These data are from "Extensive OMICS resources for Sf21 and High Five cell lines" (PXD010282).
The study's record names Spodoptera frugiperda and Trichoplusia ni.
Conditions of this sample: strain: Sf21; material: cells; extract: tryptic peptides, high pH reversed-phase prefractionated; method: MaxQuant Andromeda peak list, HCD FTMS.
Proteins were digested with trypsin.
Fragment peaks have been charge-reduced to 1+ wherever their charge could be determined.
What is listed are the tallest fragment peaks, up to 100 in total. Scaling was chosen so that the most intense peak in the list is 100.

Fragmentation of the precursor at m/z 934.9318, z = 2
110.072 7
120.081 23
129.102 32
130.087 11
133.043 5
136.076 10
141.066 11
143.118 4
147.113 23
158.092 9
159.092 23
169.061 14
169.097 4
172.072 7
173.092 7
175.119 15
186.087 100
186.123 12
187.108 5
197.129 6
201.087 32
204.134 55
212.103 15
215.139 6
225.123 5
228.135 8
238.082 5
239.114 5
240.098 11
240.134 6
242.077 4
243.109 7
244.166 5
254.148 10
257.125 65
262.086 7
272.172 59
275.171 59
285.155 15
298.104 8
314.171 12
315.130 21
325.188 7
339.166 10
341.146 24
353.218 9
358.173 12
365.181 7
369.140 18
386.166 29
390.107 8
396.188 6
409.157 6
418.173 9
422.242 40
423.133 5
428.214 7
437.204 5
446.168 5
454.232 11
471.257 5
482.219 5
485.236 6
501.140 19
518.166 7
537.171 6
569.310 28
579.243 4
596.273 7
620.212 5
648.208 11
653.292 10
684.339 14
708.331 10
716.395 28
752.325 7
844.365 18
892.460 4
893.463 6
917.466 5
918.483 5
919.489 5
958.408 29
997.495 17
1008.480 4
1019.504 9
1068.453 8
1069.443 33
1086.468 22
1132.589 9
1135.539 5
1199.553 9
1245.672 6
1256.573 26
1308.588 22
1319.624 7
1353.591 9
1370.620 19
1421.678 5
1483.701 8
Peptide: ANAELNGIQNC[+57.0215]DFFAGK
Probability correct: 0.99
Other possibilities: -
Modifications: carbamidomethylation on C11
Molecular formula: C80H121N23O27S
Theoretical neutral mass: 1867.8523 Da
Matched intensity: 64%
Bonds covered: 15 of 16
Measured neutral mass: 1867.849 Da
Explained peaks: imm. F (120.081); y1-H2O (129.102); y1-NH3 (130.087); imm. C(cam) (133.043); y1 (147.113); a2 (158.092); b2-NH3 (169.061); int NG (172.072); int AE-CO (173.092); b2 (186.087); y2-H2O (186.123); y2-NH3 (187.108); int AE (201.087); y2 (204.134); int LN (228.135); b3-H2O (239.114); b3-NH3 (240.098); int QN (243.109); b3 (257.125); y3 (275.171); int LNG (285.155); int AEL (314.171); int NAE (315.130); a4 (358.173); b4-NH3 (369.140); b4 (386.166); int NC[+57.0215]D (390.107); y4 (422.242); int C[+57.0215]DF (423.133); int NAEL (428.214); int QNC[+57.0215]D (518.166); y5 (569.310); b6-NH3 (596.273); b7-NH3 (653.292); y6 (684.339); y7 (844.365); y8 (958.408); b10-NH3 (1008.480); y9-H2O (1068.453); y9-NH3 (1069.443); y9 (1086.468); y10 (1199.553); y11 (1256.573); y12-NH3 (1353.591); y12 (1370.620); y13 (1483.701)